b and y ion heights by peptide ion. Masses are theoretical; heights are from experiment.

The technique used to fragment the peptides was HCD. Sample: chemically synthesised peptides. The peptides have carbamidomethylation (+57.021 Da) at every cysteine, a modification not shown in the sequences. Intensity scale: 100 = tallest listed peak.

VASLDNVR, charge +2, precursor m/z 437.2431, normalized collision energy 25
171.1128	40	b2
175.1190	6	y1
258.1448	8	b3
308.6743	2	y5^2+
352.1903	6	y6^2+
387.7089	5	y7^2+
388.2303	5	y3
503.2572	25	y4
616.3413	16	y5
703.3734	100	y6
774.4105	35	y7

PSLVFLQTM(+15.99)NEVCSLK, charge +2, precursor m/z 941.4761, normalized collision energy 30
147.1128	10	y1
185.0921	25	b2
260.1969	8	y2
298.1761	100	b3
347.2289	17	y3
397.2445	68	b4
507.2596	37	y4
544.3130	42	b5
606.3279	16	y5
657.3970	24	b6
735.3705	7	y6
743.3574	4	y12^2+
785.4556	19	b7
849.4135	18	y7
886.5033	4	b8
996.4489	25	y8
1097.4966	63	y9
1225.5552	58	y10
1276.6241	3	b11
1338.6392	54	y11
1375.6926	4	b12
1485.7076	62	y12
1584.7760	14	y13

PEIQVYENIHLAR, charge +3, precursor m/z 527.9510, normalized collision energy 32
175.1190	12	y1
227.1026	100	b2
246.1561	20	y2
248.6532	21	y4^2+
305.1952	5	y5^2+
340.1867	23	b3
359.2401	37	y3
362.2166	8	y6^2+
426.7379	8	y7^2+
468.2453	24	b4
496.2990	82	y4
508.2696	27	y8^2+
557.8038	19	y9^2+
567.3137	25	b5
609.3831	18	y5
612.3064	1	b10^2+
621.8331	12	y10^2+
678.3751	21	y11^2+
723.4260	39	y6
742.8964	5	y12^2+
852.4686	45	y7
859.4196	6	b7
973.4625	7	b8
1015.5320	71	y8
1086.5466	3	b9
1114.6003	40	y9
1242.6589	6	y10

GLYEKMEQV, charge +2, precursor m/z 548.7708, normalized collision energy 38
118.0863	100	y1
171.1128	75	b2
246.1448	31	y2
334.1761	47	b3
463.2187	25	b4
591.3137	20	b5
634.3229	75	y5
722.3542	26	b6
763.3655	35	y6
851.3968	32	b7
926.4288	27	y7

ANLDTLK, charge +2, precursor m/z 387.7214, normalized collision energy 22
147.1128	18	y1
186.0873	46	b2
260.1969	5	y2
295.1814	3	y5^2+
299.1714	4	b3
352.2029	7	y6^2+
361.2445	25	y3
414.1983	1	b4
476.2715	41	y4
515.2460	1	b5
589.3555	100	y5
628.3301	1	b6
703.3985	35	y6

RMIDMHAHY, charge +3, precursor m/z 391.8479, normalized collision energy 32
182.0812	70	y1
264.1217	12	y4^2+
288.1489	21	b2
319.1401	27	y2
329.6419	6	y5^2+
390.1772	14	y3
392.6833	10	b6^2+
401.2329	16	b3
509.2177	3	y8^2+
516.2599	100	b4
527.2361	8	y4
647.3004	28	b5
658.2766	1	y5
773.3035	2	y6
784.3593	7	b6
855.3964	10	b7

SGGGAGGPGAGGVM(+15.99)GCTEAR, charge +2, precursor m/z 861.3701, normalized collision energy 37
145.0608	14	b2
175.1190	43	y1
202.0822	18	b3
246.1561	78	y2
259.1037	25	b4
330.1408	16	b5
375.1987	22	y3
476.2463	28	y4
636.2770	18	y5
639.7819	58	y13^2+
668.2927	11	y14^2+
669.2951	6	b10
693.2985	100	y6
840.3339	57	y7
939.4023	8	y8
996.4237	28	y9
1053.4452	93	y10
1124.4823	25	y11
1181.5038	34	y12
1278.5565	41	y13
1392.5995	17	y15

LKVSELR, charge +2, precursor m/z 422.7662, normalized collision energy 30
175.1190	7	y1
242.1863	17	b2
288.2030	12	y2
341.2547	7	b3
366.2242	31	y6^2+
417.2456	3	y3
504.2776	34	y4
603.3461	100	y5
731.4410	7	y6

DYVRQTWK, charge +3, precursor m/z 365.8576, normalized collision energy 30
147.1128	91	y1
279.0975	9	b2
333.1921	15	y2
359.7034	34	y5^2+
409.2376	100	y6^2+
490.7693	24	y7^2+
718.3995	3	y5

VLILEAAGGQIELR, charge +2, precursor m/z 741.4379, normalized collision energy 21
175.1190	10	y1
213.1598	27	b2
288.2030	12	y2
326.2438	36	b3
417.2456	17	y3
439.3279	16	b4
457.7563	1	y9^2+
522.2776	2	y10^2+
530.3297	12	y4
568.3705	22	b5
578.8196	12	y11^2+
635.3617	21	y12^2+
639.4076	30	b6
658.3882	7	y5
691.9037	2	y13^2+
710.4447	39	b7
715.4097	32	y6
767.4662	15	b8
772.4312	100	y7
824.4876	4	b9
843.4683	54	y8
914.5054	47	y9
952.5462	6	b10
1043.5480	35	y10
1065.6302	8	b11
1156.6321	24	y11
1194.6729	5	b12
1269.7162	6	y12
1307.7570	3	b13

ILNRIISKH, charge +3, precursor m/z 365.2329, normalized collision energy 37
156.0768	100	y1
227.1754	2	b2
249.1634	1	b4^2+
284.1717	1	y2
341.2183	1	b3
371.2037	2	y3
434.2616	1	y7^2+
484.2878	1	y4
490.8036	2	y8^2+
497.3195	9	b4
610.4035	4	b5
753.4730	1	y6
867.5159	1	y7

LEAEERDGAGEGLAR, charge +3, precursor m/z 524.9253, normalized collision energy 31
175.1190	3	y1
243.1339	15	b2
246.1561	1	y2
314.1711	1	b3
416.2616	5	y4
486.2251	1	b9^2+
501.2598	3	y10^2+
565.7811	12	y11^2+
602.3256	4	y6
630.3024	12	y12^2+
665.8209	100	y13^2+
730.3422	40	y14^2+

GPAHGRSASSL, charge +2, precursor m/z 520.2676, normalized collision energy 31
110.0706	18	immonium H
132.1019	16	y1
155.0815	39	b2
219.1339	19	y2
226.1186	10	b3
306.1660	2	y3
363.1775	15	b4
367.6883	14	b8^2+
407.7119	99	y8^2+
411.2043	29	b9^2+
443.2305	12	y9^2+
454.7203	29	b10^2+
491.7569	32	y10^2+
620.3362	6	y6
677.3577	100	y7
734.3693	8	b8
814.4166	74	y8
821.4012	11	b9
885.4537	72	y9
908.4333	6	b10